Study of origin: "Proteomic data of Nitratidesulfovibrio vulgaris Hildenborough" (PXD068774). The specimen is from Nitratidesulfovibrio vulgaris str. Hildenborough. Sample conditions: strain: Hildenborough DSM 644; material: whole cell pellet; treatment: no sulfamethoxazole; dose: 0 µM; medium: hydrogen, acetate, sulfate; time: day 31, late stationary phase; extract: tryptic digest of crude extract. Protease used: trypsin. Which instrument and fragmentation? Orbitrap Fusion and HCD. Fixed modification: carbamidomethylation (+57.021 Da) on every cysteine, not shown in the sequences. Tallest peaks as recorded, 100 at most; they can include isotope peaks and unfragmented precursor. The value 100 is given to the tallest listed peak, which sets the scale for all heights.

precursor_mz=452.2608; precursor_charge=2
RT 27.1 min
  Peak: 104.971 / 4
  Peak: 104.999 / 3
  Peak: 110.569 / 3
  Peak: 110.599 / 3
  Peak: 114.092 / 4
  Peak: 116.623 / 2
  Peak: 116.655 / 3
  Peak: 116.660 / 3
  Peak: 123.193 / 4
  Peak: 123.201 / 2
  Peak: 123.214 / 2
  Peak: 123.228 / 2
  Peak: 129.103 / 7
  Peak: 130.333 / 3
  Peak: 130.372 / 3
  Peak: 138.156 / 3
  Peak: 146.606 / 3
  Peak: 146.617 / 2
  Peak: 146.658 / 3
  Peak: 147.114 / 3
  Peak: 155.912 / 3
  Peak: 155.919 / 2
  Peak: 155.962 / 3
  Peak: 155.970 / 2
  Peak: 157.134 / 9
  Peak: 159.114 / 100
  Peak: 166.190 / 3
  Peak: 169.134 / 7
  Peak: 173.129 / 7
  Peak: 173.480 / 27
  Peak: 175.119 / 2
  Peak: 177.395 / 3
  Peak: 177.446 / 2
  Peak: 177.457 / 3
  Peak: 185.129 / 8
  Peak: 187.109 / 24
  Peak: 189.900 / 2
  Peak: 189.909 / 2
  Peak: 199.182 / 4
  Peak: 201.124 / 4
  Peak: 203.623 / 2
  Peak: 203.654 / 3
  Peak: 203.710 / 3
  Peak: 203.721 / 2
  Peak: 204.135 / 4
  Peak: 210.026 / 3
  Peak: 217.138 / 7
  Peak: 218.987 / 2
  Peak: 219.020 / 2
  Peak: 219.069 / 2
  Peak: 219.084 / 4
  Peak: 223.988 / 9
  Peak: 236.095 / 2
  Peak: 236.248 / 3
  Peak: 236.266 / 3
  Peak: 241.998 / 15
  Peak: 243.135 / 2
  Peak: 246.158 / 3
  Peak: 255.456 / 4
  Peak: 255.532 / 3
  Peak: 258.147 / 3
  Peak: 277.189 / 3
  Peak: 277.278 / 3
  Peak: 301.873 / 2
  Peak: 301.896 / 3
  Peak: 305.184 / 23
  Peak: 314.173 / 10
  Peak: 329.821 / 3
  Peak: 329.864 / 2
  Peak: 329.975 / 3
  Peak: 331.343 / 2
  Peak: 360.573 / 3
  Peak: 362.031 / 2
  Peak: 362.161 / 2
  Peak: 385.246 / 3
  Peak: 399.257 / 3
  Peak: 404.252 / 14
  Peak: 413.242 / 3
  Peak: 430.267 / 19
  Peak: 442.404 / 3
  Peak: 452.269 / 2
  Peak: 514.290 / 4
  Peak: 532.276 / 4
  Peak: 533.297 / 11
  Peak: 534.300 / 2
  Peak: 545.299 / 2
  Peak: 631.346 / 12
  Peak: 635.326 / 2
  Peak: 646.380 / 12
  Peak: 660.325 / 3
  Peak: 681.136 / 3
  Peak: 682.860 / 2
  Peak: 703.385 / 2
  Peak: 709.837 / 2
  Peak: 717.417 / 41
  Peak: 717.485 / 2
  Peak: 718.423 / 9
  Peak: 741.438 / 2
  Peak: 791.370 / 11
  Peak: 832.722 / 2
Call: SVALEVTGK
ID confidence: near certain
PTMs: none
Formula: C39H70N10O14
Share of listed intensity explained: 44%
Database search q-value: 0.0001
From protein: RNA-binding protein KhpB (khpB, Q72D52)
Position in protein: 280-288
Observed mass: 902.507 Da
Residues whose order the peaks leave open: S1-V2
Peak assignments: 129.10 [y1-H2O], 147.11 [y1], 159.11 [a2], 187.11 [b2], 204.14 [y2], 258.15 [b3], 305.18 [y3], 314.17 [internal ALE], 404.25 [y4], 413.24 [internal VALE], 533.30 [y5], 534.30 [y5 isotope], 646.38 [y6], 717.42 [y7], 718.42 [y7 isotope]
Further peaks fit a co-eluting peptide: IMDDPSVK [z=2] - 430.27 [y4], 545.30 [y5], 660.33 [y6], 791.37 [y7]